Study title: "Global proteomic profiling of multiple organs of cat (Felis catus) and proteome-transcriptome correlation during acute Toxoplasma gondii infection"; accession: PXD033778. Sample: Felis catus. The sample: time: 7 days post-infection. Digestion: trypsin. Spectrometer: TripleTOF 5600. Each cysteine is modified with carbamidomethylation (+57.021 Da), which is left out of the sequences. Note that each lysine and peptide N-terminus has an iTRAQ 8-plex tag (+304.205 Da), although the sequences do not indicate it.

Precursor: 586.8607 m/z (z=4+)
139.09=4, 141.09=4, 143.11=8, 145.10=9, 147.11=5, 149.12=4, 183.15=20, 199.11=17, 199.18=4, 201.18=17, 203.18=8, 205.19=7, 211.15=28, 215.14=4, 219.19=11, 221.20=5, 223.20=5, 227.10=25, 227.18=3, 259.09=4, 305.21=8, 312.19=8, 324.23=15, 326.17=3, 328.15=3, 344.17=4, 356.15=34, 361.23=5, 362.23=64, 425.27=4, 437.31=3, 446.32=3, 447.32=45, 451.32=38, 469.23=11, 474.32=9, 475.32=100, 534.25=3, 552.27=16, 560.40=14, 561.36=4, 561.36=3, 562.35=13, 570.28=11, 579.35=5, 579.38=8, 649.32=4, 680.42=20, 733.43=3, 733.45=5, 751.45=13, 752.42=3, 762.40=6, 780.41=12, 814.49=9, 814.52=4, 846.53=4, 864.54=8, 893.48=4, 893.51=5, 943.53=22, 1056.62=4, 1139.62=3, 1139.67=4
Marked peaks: 451.32 y1 +K | 579.38 y2 +Q | 680.42 y3 +T | 751.45 y4 +A | 864.54 y5 +L | 362.23 b1 +G | 475.32 b2 +L | 814.49 b5 +LPE | 943.53 b6 +E | 1056.62 b7 +L | 561.36 y2-H2O | 562.35 y2-NH3 | 733.45 y4-H2O | 846.53 y5-H2O | 1139.67 b8-H2O | 447.32 a2 | 560.40 a3 | 199.18 internal LL-CO | 215.14 internal LT | 227.10 internal PE | 227.18 internal LL | 259.09 internal EE | 312.19 internal LTP | 324.23 internal LLP | 425.27 internal LTPL | 469.23 internal LPEE | 570.28 internal PEELT | 305.21 cleaved tag
Sequence: GLLPEELTPLILATQK (0.99)
PTMs: only the fixed ones; Cleavages seen: 10 of 15; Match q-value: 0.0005; Protein's organism: Felis catus; Neutral mass: 2343.414 Da; Residues whose order the peaks leave open: L3-E5, T8-I11